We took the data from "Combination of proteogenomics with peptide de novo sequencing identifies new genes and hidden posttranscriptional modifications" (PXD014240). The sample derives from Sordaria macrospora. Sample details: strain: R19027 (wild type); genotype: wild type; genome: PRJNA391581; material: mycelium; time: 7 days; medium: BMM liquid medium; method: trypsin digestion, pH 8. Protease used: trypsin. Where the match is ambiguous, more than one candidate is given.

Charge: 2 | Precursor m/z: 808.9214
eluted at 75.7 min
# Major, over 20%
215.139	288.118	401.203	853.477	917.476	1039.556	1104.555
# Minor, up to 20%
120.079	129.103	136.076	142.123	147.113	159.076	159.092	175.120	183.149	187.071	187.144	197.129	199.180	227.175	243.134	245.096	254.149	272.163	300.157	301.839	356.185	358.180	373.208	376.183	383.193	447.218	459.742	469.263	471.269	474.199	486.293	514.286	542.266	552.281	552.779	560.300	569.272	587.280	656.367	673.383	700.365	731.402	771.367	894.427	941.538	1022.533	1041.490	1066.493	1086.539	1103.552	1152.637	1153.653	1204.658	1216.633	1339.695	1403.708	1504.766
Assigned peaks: 917.476 is y9, 853.477 is y9-CH4SO, 401.203 is b4, 288.118 is int(TGE), 1039.556 is y10-CH4SO, 215.139 is b2, 373.208 is a4, 187.144 is a2, 560.300 is y6, 447.218 is y5, 1103.552 is y10, 300.157 is int(GEI), 1216.633 is y11, 376.183 is y4, 199.180 is int(IL-CO), 254.149 is b3-H2O, 700.365 is b6, 514.286 is b5, 159.092 is Imm-W, 383.193 is b4-H2O, 673.383 is y7, 187.071 is int(GE), 243.134 is int(EI), 358.180 is int(PM[Oxidation]I), 486.293 is a5, 272.163 is b3, 159.076 is int(TG), 245.096 is int(PM[Oxidation]), 197.129 is b2-H2O, 227.175 is int(IL), 129.103 is y1-H2O, 1086.539 is y10-NH3, 656.367 is y7-NH3, 1152.637 is y11-CH4SO, 552.281 is y10++, 147.113 is y1
Likeliest peptide: ITGEIWPM[Oxidation]ILAGGDK
Match confidence: almost certain
Other contenders: n/a
Formula: C73H117N17O22S | Precursor mass error: +0.2 ppm | Matched intensity: 74% | Protein: Rhamnogalacturonase A/B/Epimerase-like pectate lyase domain-containing protein (SMACR_09511, A0A8S8ZC93) | Residues: 636-650 | Organism: Sordaria macrospora | Order not fixed by the main ion series: I1-T2, P7-M8, G12-D14